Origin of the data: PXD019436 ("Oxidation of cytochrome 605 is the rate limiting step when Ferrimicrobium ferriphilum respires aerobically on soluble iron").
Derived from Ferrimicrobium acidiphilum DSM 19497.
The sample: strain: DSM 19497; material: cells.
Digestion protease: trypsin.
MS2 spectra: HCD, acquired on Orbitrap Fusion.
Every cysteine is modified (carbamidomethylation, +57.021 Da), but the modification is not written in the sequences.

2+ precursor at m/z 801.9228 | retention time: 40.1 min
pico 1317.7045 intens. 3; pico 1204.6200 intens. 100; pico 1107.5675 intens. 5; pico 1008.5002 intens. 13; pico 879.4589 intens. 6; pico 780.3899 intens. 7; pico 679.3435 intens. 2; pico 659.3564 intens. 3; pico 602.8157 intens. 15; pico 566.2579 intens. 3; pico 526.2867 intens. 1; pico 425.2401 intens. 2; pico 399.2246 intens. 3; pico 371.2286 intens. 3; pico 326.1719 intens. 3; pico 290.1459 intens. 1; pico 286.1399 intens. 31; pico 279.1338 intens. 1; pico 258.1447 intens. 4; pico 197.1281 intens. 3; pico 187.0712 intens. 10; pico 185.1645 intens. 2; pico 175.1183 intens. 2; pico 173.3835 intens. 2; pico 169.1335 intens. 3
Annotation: 175.1183 [y1] | 290.1459 [y2] | 566.2579 [y4] | 679.3435 [y5] | 780.3899 [y6] | 879.4589 [y7] | 1008.5002 [y8] | 1107.5675 [y9] | 1204.6200 [y10] | 602.8157 [y10^2] | 1317.7045 [y11] | 659.3564 [y11^2] | 187.0712 [b2] | 286.1399 [b3] | 399.2246 [b4] | 258.1447 [a3] | 371.2286 [a4] | 169.1335 [PV-CO internal] | 197.1281 [PV internal] | 326.1719 [PVE internal] | 425.2401 [PVEV internal] | 526.2867 [PVEVT internal]
Peptide: GQ(+0.98)VIPVEVTIFEDR [almost certain]
Formula: C72H115N17O24
Monoisotopic mass: 1601.8301 Da
Precursor mass error: +0.6 ppm
Intensity explained: 98%
Protein match: Large ribosomal subunit protein uL11 (rplK, A0A0D8FX04)
Protein's organism: Ferrimicrobium acidiphilum
Observed mass: 1601.831 Da
Stretches of unproven order: G1-Q2, F11-E12